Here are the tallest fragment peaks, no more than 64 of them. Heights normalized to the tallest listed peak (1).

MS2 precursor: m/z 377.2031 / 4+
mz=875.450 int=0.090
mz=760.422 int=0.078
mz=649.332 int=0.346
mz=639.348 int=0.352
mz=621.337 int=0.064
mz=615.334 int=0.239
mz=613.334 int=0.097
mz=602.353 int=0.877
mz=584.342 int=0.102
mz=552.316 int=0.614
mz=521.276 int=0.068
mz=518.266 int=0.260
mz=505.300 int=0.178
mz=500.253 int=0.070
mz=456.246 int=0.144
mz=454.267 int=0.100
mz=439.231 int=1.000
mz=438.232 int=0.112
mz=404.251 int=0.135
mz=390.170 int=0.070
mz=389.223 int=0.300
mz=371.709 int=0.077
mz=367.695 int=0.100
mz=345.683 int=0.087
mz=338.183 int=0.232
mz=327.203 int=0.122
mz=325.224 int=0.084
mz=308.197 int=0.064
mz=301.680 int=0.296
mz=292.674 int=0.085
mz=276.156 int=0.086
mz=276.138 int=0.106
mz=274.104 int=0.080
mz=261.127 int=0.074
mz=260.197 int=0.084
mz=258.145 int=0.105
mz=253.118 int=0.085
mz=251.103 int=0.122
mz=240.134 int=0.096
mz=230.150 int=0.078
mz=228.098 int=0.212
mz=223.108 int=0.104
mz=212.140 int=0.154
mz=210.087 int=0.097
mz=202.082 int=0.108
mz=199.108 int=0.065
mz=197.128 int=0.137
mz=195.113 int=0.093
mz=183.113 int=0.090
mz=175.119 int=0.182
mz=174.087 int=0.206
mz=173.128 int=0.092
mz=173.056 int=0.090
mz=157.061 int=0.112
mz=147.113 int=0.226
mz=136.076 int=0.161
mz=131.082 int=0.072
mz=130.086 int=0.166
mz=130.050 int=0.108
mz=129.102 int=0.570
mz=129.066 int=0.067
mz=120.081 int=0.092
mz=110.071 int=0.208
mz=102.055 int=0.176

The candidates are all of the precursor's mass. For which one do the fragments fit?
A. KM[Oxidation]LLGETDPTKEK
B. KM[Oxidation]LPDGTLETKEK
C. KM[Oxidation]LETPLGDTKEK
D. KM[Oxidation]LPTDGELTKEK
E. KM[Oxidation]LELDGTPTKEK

Best fit: E
b and y ions matched to peaks: 9 for A, 7 for B, 8 for C, 7 for D and 13 for E.

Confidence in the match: confident
Fragment matches:
- 602.353: y(5)
- 129.102: y(1)-H2O
- 389.223: b(3)
- 301.680: y(5)²⁺
- 518.266: b(4)
- 147.113: y(1)
- 505.300: y(4)
- 102.055: Imm-E
- 130.086: y(1)-NH3
- 212.140: b(2)-CH4SO
- 456.246: int PTKE
- 404.251: y(3)
- 327.203: int PTK
- 438.232: y(8)²⁺
- 276.138: b(2)
- 258.145: y(2)-H2O
- 584.342: y(5)-H2O
- 454.267: b(4)-CH4SO
- 613.334: b(5)-H2O
- 195.113: b(3)²⁺
- 875.450: y(8)
- 276.156: y(2)
- 292.674: y(5)-H2O²⁺
- 325.224: b(3)-CH4SO
- 274.104: int DGT
- 760.422: y(7)
- 371.709: y(7)-H2O²⁺
- 390.170: int M[Oxidation]LE
- 500.253: b(4)-H2O